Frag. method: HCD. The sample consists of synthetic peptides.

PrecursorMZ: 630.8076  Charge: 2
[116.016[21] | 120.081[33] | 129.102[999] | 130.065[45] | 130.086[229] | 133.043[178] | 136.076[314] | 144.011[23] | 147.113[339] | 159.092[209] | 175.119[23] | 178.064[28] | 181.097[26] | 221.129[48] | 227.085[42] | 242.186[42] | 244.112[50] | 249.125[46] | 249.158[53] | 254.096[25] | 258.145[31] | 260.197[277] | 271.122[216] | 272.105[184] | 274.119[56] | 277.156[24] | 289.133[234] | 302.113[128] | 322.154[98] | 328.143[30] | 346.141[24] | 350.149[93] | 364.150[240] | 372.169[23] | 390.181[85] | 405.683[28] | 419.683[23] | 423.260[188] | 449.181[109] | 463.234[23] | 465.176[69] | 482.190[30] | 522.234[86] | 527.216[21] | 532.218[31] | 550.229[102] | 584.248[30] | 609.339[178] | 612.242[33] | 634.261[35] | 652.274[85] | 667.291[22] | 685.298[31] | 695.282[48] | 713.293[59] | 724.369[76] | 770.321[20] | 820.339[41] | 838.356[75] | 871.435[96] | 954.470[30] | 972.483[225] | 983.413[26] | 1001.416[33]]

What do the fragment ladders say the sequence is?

From precursor m/z 630.8076 and charge 2+, the neutral mass comes to 1259.601 Da.

Stepping through the y ions from the C-terminus, beginning from water plus a proton (19.018):
y1 147.113: +128.095 = K
y2 260.197: +113.084 = L/I
y3 423.260: +163.063 = Y
y4 609.339: +186.079 = W
y5 724.369: +115.030 = D
y6 871.435: +147.066 = F
y7 972.483: +101.048 = T
From the last y ion to the intact peptide (MH+): 288.12 = a mass that would fit C(+57.02) + K

b ions in order from the N-terminus, measured from a proton (1.007):
b2 289.133: +288.126 = a mass that would fit C(+57.02) + K
b3 390.181: +101.048 = T
b5 652.274: +262.093 = a mass that would fit D + F, or M + M
b6 838.356: +186.082 = W
b7 1001.416: +163.060 = Y
(MH+ - H2O) less the final b ion: 241.18 = a mass that would fit K + L/I

The steps fix {288.126}TFDWYLK, where a mass stands for residues that they leave open. I and L are not distinguished.

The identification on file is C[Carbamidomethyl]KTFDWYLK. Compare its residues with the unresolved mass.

288.126 = C[Carbamidomethyl]K (calculated 288.126)
Calculated mass 1259.601 Da; observed 1259.601 Da.

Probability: 99%
Fragment assignments: 120.081 (imm F); 129.102 (y1-18); 130.086 (y1-17); 133.043 (a1); 136.076 (imm Y); 147.113 (y1); 159.092 (imm W); 221.129 (TF-28 internal); 242.186 (y2-18); 249.125 (TF internal); 249.158 (YL-28 internal); 260.197 (y2); 271.122 (b2-18); 272.105 (b2-17); 274.119 (DW-28 internal); 277.156 (YL internal); 289.133 (b2); 302.113 (DW internal); 322.154 (WY-28 internal); 346.141 (TFD-18 internal); 350.149 (WY internal); 364.150 (TFD internal); 372.169 (b3-18); 390.181 (b3); 419.683 (b6(2+)); 423.260 (y3); 449.181 (FDW internal); 463.234 (WYL internal); 465.176 (DWY internal); 550.229 (TFDW internal); 609.339 (y4); 612.242 (FDWY internal); 634.261 (b5-18); 652.274 (b5); 724.369 (y5); 820.339 (b6-18); 838.356 (b6); 871.435 (y6); 954.470 (y7-18); 972.483 (y7); 983.413 (b7-18); 1001.416 (b7)